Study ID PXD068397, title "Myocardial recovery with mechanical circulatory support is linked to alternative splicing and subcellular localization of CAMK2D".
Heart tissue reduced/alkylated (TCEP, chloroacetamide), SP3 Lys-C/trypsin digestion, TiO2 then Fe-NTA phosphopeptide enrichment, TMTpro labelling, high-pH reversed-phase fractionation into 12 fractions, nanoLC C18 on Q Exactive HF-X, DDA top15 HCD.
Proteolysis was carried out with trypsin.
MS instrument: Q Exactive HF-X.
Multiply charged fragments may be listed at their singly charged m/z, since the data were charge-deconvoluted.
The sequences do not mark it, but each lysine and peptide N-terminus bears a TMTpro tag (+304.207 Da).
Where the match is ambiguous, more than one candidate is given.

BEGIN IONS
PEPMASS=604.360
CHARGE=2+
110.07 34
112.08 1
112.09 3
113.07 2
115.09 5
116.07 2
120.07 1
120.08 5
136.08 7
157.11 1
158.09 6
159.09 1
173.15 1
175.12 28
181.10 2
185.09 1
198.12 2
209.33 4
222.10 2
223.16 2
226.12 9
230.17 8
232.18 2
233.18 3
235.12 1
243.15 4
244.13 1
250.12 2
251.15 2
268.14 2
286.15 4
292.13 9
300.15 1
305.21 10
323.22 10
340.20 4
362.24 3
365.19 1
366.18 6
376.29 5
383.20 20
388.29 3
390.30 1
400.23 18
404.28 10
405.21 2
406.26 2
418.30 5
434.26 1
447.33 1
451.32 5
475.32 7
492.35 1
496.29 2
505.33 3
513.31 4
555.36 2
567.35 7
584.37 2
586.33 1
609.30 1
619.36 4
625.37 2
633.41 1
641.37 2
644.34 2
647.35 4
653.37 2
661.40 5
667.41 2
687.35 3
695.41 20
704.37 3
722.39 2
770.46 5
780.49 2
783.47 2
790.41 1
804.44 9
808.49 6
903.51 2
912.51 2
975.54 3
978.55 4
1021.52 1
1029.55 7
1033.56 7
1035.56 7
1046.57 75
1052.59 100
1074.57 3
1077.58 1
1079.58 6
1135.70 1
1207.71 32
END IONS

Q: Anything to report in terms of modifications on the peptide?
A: No modification to report.

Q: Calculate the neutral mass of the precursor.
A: The calculation (m/z − 1.00728) × 2 returns 1206.705 Da.

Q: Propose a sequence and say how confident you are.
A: VYQIPQR
Match confidence: highly likely, 95%
Also possible: none found

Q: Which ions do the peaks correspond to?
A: imm. R-NH3 (112.09); imm. Y (136.08); y1-H2O (157.11); y1-NH3 (158.09); y1 (175.12); y2-NH3 (286.15); whole tag (305.21); a1 (376.29); y3-NH3 (383.20); y3 (400.23); b1 (404.28); internal YQI (405.21); y4-NH3 (496.29); y4 (513.31); b2 (567.35); y5 (641.37); a3 (667.41); b3 (695.41); a4 (780.49); y6 (804.44); b4 (808.49); precursor (1207.71)

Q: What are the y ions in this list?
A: y1, y3, y4, y5 and y6.

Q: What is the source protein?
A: Kinesin-like protein KIF1C (KIF1C, O43896), residues 725 to 731.